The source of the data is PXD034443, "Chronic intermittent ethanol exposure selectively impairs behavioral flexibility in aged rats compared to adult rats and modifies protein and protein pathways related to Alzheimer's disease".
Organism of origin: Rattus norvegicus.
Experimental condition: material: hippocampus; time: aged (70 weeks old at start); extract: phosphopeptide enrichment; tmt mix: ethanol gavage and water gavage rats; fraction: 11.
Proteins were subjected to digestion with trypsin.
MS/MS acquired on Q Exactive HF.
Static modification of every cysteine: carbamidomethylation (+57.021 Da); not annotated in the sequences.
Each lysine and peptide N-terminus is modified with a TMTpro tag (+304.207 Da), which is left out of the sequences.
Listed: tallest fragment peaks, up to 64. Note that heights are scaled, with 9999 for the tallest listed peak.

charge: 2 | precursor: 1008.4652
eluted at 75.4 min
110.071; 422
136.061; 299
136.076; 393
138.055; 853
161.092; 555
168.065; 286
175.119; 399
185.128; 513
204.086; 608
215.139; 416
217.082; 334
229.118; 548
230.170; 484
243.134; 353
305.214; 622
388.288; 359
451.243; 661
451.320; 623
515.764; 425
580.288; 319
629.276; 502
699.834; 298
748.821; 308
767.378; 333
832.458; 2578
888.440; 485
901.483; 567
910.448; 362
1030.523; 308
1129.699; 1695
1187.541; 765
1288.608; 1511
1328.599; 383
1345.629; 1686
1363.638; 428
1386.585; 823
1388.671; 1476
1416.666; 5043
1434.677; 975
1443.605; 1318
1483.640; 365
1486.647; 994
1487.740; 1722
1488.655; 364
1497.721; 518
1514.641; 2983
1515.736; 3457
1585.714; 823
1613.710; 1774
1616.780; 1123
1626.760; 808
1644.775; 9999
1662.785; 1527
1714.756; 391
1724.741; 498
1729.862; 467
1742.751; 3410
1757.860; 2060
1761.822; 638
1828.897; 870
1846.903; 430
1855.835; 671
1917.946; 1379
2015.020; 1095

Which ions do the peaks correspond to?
[(161.092, "y2 +AA"), (832.458, "b5"), (629.276, "b8(2+) +S(ph)EE"), (1386.585, "b9 +E"), (1443.605, "b10 +G"), (1514.641, "b11 +A"), (1613.710, "b12 +V"), (1742.751, "b13 +E"), (1855.835, "b14 +L"), (901.483, "b6-H3PO4"), (1030.523, "b7-H3PO4"), (580.288, "b8-H3PO4(2+)"), (1288.608, "b9-H3PO4"), (1345.629, "b10-H3PO4"), (1416.666, "b11-H3PO4"), (748.821, "b11-H2O(2+)"), (1515.736, "b12-H3PO4"), (1644.775, "b13-H3PO4"), (1724.741, "b13-H2O"), (1757.860, "b14-H3PO4"), (1828.897, "b15-H3PO4"), (1486.647, "a11"), (1585.714, "a12"), (1714.756, "a13"), (185.128, "internal LA"), (215.139, "internal EL-CO"), (229.118, "internal VE"), (243.134, "internal EL"), (305.214, "intact tag")]

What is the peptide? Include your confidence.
{"ANRADS(ph)EEEGAVELAA": 0.99}

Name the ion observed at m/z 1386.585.
Ion b9 is the peak at m/z 1386.585: the first 9 residues (ANRADSEEE), charge 1+.

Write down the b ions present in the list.
b5, b8, b9, b10, b11, b12, b13 and b14.

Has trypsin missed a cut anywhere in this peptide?
The enzyme failed to cut after R3, giving a count of 1.